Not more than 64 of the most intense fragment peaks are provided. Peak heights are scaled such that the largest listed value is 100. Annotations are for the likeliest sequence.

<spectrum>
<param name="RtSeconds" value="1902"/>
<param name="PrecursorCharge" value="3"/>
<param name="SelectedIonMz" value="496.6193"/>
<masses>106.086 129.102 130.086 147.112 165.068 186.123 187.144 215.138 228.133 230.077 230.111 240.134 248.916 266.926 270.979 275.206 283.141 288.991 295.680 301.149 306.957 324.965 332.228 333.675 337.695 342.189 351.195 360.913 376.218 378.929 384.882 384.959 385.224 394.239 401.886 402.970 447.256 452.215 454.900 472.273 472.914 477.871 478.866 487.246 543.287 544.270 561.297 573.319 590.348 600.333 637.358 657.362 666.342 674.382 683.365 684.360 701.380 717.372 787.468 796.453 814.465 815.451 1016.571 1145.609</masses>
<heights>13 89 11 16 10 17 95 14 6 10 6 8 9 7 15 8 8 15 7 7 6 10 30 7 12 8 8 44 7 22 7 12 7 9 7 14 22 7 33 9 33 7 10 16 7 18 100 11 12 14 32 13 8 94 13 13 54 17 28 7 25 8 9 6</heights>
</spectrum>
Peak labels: 129.102 y1-18; 130.086 y1-17; 147.112 y1; 186.123 GK internal; 187.144 a2; 215.138 b2; 228.133 LN internal; 230.077 ND internal; 230.111 TQ internal; 275.206 y2; 301.149 DGK internal; 332.228 y3; 337.695 y6^2; 342.189 b6-18^2; 351.195 b6^2; 394.239 y7^2; 447.256 y4; 472.273 b4; 543.287 y5-18; 544.270 y5-17; 561.297 y5; 573.319 b5; 637.358 y11^2; 657.362 y6-17; 674.382 y6; 683.365 b6-18; 684.360 b6-17; 701.380 b6; 787.468 y7; 796.453 b7-18; 814.465 b7; 1016.571 y9; 1145.609 y10
Assignment: TLKETQILNDGKK
Probability: 0.99
Chemical formula: C64H114N18O22
Calculated monoisotopic mass: 1486.8355 Da
Intensity explained: 67%
Bond coverage: 11 of 12
Source protein: Member of the processed secretome (BATR1942_16815, A0ABM5M2I9)
Protein positions: 85-97
Protein's organism: Bacillus atrophaeus
Neutral mass: 1486.836 Da
Residues the ladder does not order: T1-L2

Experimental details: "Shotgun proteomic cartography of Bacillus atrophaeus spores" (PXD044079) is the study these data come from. The sample comes from Bacillus atrophaeus ATCC 9372. Conditions of this sample: strain: ATCC 9372; material: spores; extract: SDS-PAGE single band, trypsin digest. Protease for the digest: trypsin. The instrument in this experiment was Q Exactive HF.